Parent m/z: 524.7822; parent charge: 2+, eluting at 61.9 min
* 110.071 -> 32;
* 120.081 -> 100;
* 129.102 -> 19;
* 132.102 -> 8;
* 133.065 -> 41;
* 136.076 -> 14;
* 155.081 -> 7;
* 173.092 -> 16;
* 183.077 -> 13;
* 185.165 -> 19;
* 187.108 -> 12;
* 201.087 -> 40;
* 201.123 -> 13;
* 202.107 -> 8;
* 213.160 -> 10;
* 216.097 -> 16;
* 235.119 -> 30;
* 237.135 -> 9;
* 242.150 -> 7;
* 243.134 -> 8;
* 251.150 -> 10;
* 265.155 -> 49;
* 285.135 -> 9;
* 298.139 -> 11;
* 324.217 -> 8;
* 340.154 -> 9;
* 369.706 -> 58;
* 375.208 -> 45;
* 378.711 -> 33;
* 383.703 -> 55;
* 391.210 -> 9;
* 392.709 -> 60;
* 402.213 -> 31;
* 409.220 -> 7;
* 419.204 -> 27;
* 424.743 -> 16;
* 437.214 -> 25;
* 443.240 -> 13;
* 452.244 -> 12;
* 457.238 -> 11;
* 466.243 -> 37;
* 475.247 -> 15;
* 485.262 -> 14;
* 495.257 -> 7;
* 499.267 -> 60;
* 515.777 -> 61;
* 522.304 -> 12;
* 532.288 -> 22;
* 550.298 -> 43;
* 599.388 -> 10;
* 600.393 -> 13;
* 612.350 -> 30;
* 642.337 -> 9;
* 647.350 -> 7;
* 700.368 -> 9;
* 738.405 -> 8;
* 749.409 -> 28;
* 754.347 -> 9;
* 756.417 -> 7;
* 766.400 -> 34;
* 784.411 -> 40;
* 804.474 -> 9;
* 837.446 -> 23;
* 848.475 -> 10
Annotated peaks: 265.16 y2 +FV; 402.21 y3 +H; 499.27 y4 +P; 612.35 y5 +L; 749.41 y6 +H; 375.21 y6^2+; 848.48 y7 +V; 424.74 y7^2+; 201.09 b2 +EA; 437.21 b4 +VH; 550.30 b5 +L; 647.35 b6 +P; 784.41 b7 +H; 392.71 b7^2+; 466.24 b8^2+ +F; 183.08 b2-18; 419.20 b4-18; 532.29 b5-18; 766.40 b7-18; 383.70 b7-18^2+; 457.24 b8-18^2+; 173.09 a2; 409.22 a4; 522.30 a5; 756.42 a7; 515.78 precursor-18^2+; 235.12 int(PH); 237.14 int(VH); 251.15 int(HL); 285.14 int(HF); 485.26 int(HLPH); 110.07 imm. H; 120.08 imm. F
Hits:
1. EAVHLPHFV	0.99
Error: -0.3 ppm | Matched intensity: 69% | Cleavages seen: 7 of 8 | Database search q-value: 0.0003 | Source protein: NACHT, LRR and PYD domains-containing protein 1 (NLRP1, Q9C000) | Precursor neutral mass: 1047.550 Da | Order not shown by the fragments: E1-A2

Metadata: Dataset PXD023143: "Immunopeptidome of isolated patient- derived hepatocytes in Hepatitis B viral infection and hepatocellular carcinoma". The material is from Homo sapiens. Recorded for this sample: extract: HLA-I bound peptides (immunoprecipitation). Undigested sample; no protease applied. Instrument used: Orbitrap Fusion Lumos. Fragmentation used: HCD.